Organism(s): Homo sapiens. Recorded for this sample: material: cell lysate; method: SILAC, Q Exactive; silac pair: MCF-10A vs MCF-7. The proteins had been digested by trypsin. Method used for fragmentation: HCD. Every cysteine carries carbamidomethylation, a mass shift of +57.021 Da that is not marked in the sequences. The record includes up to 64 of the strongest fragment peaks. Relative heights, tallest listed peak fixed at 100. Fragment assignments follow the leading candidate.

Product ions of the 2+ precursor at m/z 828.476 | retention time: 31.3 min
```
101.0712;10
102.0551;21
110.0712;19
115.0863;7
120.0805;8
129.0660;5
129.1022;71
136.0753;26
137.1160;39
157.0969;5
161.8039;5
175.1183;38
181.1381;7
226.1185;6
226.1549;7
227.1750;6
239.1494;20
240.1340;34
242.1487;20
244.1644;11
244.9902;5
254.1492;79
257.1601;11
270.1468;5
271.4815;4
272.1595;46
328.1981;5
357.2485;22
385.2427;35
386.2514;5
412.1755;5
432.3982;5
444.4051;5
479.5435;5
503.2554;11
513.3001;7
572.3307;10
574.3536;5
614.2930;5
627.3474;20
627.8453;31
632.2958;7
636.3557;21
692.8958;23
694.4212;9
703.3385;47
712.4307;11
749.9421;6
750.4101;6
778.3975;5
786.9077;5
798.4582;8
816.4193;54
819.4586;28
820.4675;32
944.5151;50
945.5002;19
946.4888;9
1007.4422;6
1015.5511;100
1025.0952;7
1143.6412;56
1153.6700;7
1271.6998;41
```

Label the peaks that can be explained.
175.1183: y1, 503.2554: y4, 632.2958: y5, 703.3385: y6, 816.4193: y7, 944.5151: y8, 1015.5511: y9, 1143.6412: y10, 572.3307: y10(2+), 1271.6998: y11, 636.3557: y11(2+), 692.8958: y12(2+), 272.1595: b3, 385.2427: b4, 513.3001: b5, 712.4307: b7, 614.2930: y5-H2O, 627.3474: y11-H2O(2+), 627.8453: y11-NH3(2+), 254.1492: b3-H2O, 694.4212: b7-H2O, 244.1644: a3, 357.2485: a4, 819.4586: prec-H2O(2+), 227.1750: internal LI, 242.1487: internal IQ, 257.1601: internal QK, 328.1981: internal QKA, 101.0712: Imm-Q, 102.0551: Imm-E

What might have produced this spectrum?
ASLIQKAKLAEQAER [almost certain]

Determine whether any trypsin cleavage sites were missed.
The enzyme failed to cut after K6 and K8, giving a count of 2.